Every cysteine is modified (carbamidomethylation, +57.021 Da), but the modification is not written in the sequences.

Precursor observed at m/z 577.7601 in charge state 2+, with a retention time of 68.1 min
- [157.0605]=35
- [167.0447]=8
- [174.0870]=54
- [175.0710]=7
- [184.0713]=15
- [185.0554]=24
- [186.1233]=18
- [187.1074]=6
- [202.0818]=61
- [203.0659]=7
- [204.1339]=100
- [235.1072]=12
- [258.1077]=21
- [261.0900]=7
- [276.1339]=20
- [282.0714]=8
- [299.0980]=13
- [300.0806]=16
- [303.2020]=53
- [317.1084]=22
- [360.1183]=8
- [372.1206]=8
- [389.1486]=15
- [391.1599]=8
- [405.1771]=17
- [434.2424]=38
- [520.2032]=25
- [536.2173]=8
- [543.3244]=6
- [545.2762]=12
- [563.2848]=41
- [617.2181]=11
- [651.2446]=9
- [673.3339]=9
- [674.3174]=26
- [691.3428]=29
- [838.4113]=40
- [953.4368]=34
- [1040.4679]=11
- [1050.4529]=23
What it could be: {"NSDFQEMVGK": 0.99}
Modifications: none
Calculated mass: 1153.5074 Da
Explained intensity: 86%
Bonds covered: 8 of 9
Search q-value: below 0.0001
From protein: Elongation factor Ts (tsf, Q5LRZ5)
Species: Ruegeria pomeroyi
Precursor neutral mass: 1153.506 Da
Order not shown by the fragments: G9-K10
Labelled peaks:
174.0870 a2
175.0710 SD-CO internal
184.0713 b2-H2O
185.0554 b2-NH3
186.1233 y2-H2O
187.1074 y2-NH3
202.0818 b2
203.0659 SD internal
204.1339 y2
258.1077 QE internal
261.0900 EM internal
276.1339 FQ internal
299.0980 b3-H2O
300.0806 b3-NH3
303.2020 y3
317.1084 b3
389.1486 QEM internal
391.1599 DFQ internal
405.1771 FQE internal
434.2424 y4
520.2032 DFQE internal
536.2173 FQEM internal
545.2762 y5-H2O
563.2848 y5
673.3339 y6-H2O
674.3174 y6-NH3
691.3428 y6
838.4113 y7
953.4368 y8
1040.4679 y9

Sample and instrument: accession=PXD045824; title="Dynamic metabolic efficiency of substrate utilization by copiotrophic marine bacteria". The study covers Alteromonas macleodii and Ruegeria pomeroyi DSS-3. Enzyme: trypsin. Mass spectrometer used: Orbitrap Fusion.